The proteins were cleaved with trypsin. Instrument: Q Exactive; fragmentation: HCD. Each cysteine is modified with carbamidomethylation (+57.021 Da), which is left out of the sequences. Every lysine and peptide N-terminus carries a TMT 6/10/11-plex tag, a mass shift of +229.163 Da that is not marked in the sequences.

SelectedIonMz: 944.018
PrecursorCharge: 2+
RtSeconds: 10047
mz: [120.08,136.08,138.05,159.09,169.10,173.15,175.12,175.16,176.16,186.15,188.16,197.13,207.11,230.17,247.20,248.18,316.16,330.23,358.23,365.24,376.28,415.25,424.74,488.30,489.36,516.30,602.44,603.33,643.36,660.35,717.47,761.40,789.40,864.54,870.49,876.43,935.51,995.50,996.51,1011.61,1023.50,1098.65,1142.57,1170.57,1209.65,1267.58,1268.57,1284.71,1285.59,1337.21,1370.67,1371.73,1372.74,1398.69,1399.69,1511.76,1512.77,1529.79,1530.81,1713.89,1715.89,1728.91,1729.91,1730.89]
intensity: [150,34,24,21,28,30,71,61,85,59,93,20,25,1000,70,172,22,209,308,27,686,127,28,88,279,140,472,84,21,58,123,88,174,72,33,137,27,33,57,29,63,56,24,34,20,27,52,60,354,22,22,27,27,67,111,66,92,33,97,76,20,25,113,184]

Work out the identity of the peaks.
120.08 is imm(F), 230.17 is whole tag, 330.23 is a1, 358.23 is b1, 376.28 is y1, 415.25 is b2, 488.30 is a3, 489.36 is y2, 516.30 is b3, 602.44 is y3, 603.33 is b4, 660.35 is b5, 717.47 is y4, 761.40 is a6, 789.40 is b6, 864.54 is y5, 876.43 is b7, 935.51 is parent-NH3^2, 995.50 is a8, 1011.61 is y6, 1023.50 is b8, 1098.65 is y7, 1142.57 is a9, 1170.57 is b9, 1267.58 is b10-H2O, 1268.57 is b10-NH3, 1284.71 is y9, 1285.59 is b10, 1371.73 is y10, 1398.69 is b11, 1399.69 is b11 isotope, 1511.76 is b12, 1512.77 is y12-NH3, 1529.79 is y12

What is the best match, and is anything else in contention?
QGTSGESFFDLLK (confident, 99%)

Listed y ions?
y1, y2, y3, y4, y5, y6, y7, y9, y10 and y12.